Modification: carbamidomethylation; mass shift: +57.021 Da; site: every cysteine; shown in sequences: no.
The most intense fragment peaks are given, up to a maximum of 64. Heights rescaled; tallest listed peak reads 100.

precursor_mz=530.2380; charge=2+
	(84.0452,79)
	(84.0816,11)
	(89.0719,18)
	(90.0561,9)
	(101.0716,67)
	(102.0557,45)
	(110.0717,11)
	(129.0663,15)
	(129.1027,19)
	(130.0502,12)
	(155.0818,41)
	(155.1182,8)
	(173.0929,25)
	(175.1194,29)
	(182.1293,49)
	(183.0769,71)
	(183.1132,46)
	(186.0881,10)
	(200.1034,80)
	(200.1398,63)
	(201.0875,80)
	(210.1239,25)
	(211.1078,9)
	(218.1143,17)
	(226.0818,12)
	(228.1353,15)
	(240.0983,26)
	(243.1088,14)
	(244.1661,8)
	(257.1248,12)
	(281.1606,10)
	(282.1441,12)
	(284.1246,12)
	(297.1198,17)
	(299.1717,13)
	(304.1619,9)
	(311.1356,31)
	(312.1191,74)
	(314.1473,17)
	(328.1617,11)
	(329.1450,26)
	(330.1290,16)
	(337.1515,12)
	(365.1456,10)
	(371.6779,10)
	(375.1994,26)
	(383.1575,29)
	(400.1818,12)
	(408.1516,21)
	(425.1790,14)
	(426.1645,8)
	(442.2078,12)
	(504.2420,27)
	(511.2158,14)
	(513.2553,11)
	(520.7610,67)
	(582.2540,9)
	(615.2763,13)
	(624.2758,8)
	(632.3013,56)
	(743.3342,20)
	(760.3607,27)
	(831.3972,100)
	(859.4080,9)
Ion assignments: 90.0561 -> y1 +A, 218.1143 -> y2 +Q, 201.0875 -> b2 +EA, 330.1290 -> b3 +E, 200.1034 -> y2-H2O, 328.1617 -> y3-H2O, 329.1450 -> y3-NH3, 442.2078 -> y4-H2O, 183.0769 -> b2-H2O, 312.1191 -> b3-H2O, 383.1575 -> b4-H2O, 511.2158 -> b5-H2O, 582.2540 -> b6-H2O, 102.0557 -> a1, 173.0929 -> a2, 314.1473 -> int. QAN, 400.1818 -> int. AEAQ, 84.0452 -> imm. E-H2O, 101.0716 -> imm. Q
Suggested sequence: EAEAQANQQA (0.90)
Modifications: none; Calculated mass: 1058.4629 Da; Error: -1.3 ppm; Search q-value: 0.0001; Source protein: Adapter Sh3bgrl (Sh3bgrl, Q9JJU8)

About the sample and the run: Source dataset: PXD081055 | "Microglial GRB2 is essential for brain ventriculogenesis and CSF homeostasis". The sample material stems from Mus musculus. Sample details: material: whole brain; genotype: wild type (Grb2 fl/fl control). Enzyme: trypsin. Note that the data were acquired on Q Exactive Plus with HCD fragmentation.